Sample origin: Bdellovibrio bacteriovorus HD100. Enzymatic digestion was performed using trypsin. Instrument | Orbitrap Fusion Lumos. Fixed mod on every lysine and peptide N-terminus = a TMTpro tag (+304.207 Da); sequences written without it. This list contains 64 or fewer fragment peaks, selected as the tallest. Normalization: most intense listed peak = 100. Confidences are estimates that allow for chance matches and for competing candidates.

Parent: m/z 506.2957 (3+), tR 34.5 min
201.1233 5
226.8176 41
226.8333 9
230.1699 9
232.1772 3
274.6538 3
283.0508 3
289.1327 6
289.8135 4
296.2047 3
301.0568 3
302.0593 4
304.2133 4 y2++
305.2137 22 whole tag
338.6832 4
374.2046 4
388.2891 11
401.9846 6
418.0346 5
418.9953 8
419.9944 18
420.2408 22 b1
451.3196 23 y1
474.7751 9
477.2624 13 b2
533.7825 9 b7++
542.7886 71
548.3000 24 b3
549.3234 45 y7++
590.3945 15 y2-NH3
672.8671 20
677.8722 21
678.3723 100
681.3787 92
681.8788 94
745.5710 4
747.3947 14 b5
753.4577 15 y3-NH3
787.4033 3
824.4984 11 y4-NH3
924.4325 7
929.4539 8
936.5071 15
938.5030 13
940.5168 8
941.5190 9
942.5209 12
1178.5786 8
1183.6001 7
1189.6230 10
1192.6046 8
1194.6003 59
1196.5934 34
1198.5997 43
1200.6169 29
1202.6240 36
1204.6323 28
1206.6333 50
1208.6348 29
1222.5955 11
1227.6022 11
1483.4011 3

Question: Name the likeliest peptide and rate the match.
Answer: DGAQAYRK
Est. probability: 99%